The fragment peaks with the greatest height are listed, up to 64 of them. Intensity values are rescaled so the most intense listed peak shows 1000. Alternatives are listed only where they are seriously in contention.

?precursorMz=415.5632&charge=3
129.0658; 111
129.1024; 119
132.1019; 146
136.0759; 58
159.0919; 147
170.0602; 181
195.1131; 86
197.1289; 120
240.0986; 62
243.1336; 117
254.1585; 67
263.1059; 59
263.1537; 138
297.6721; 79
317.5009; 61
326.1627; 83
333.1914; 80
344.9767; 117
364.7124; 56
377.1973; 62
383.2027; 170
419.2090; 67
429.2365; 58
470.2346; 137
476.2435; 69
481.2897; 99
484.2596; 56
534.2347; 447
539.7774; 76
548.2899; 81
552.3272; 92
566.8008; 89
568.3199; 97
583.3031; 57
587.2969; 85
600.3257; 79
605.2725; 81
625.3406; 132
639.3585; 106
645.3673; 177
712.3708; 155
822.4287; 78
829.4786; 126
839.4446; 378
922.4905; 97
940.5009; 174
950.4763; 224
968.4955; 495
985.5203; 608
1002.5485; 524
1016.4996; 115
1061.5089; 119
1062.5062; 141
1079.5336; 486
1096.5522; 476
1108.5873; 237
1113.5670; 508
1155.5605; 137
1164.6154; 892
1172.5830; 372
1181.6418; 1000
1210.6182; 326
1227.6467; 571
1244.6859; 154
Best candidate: WRKEKEQQL
Confidence: 99%
Competing matches: none found
Calculated mass: 1243.6673 Da
Error: +0.4 ppm
Bond coverage: 5 of 8
From protein: Arginine/serine-rich protein PNISR (PNISR, Q8TF01)
Location: 427-435
Organism: Homo sapiens
Peak annotations:
  985.5203 b7
  1113.5670 b8
  968.4955 b7-NH3
  1096.5522 b8-NH3
  839.4446 b6-H2O
  645.3673 y5
  159.0919 Imm-W
  132.1019 y1
  243.1336 y2-NH3
  326.1627 b2-NH3
  548.2899 b8-H2O++
  600.3257 b4
  429.2365 b6++
  583.3031 b4-NH3
  484.2596 b7-H2O++
  364.7124 b5++

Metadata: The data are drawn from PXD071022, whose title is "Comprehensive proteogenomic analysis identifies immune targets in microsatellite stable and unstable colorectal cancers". The sample is from Homo sapiens. Experimental condition: material: primary tumor tissue (large intestine); clinical group: colorectal adenocarcinoma; extract: HLA class I peptides (W6/32 immunoprecipitation). Keep in mind that nobody digested this sample with a protease before measuring it. The spectra were recorded on Orbitrap Ascend.